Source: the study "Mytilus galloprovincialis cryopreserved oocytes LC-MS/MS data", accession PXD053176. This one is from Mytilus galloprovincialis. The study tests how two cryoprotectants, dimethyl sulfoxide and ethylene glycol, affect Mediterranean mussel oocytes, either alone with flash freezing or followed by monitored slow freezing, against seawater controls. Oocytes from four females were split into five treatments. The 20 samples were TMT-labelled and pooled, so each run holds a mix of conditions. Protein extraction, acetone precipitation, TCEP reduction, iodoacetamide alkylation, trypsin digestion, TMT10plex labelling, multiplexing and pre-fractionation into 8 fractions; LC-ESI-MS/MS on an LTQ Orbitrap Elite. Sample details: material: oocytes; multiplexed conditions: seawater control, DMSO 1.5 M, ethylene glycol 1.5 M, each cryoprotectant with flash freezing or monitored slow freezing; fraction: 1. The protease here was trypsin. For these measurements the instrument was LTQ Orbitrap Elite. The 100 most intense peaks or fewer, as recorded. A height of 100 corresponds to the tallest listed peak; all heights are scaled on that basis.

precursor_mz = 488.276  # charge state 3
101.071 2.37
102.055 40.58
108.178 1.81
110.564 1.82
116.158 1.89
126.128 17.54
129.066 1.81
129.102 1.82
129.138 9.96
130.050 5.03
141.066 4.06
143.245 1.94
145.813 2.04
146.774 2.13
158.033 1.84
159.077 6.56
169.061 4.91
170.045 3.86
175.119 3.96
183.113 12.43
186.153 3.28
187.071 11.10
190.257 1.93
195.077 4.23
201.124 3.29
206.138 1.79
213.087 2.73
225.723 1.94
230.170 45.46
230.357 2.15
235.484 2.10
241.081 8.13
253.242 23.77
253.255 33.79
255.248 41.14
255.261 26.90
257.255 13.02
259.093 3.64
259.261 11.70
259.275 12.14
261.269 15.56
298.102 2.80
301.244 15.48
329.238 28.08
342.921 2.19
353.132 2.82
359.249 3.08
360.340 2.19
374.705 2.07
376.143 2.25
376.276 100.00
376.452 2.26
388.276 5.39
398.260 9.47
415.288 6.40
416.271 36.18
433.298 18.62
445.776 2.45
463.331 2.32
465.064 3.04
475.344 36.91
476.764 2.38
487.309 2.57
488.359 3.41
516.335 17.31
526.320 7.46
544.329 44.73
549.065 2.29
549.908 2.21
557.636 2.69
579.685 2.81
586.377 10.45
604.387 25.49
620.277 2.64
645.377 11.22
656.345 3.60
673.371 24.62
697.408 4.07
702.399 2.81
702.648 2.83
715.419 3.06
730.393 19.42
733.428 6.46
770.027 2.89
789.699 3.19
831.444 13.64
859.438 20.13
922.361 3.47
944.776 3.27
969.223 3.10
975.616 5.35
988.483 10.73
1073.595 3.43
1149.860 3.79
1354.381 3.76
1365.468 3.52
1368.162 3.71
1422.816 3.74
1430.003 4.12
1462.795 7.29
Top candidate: (tmt)-VSQEGEEVK(tmt) [0.99]
Modifications: a TMT 6/10/11-plex tag on the N-terminus and a TMT 6/10/11-plex tag on K9
Chemical formula: C57[13C]8H109N13[15N]2O22
Monoisotopic mass: 1461.8081 Da
Organism: Mytilus galloprovincialis
Order not fixed by the main ion series: none
Labelled peaks: 376.276 y1+, 230.170 tag ion, 544.329 b3+, 102.055 imm. E, 475.344 y2+, 416.271 b2+, 329.238 b1+, 604.387 y3+, 673.371 b4+, 859.438 b6+, 730.393 b5+, 126.128 reporter, 516.335 a3+, 301.244 a1+, 831.444 a6+, 645.377 a4+, 187.071 internal-EG, 988.483 b7+, 586.377 y3-H2O+, 129.138 reporter, 398.260 b2-H2O+, 241.081 internal-EE-H2O, 526.320 b3-H2O+, 159.077 internal-EG-CO, 733.428 y4+, 388.276 a2+, 169.061 internal-EG-H2O, 259.093 internal-EE, 656.345 b4-NH3+, 359.249 y1-NH3+, 715.419 y4-H2O+, 702.399 a5+, 101.071 imm. Q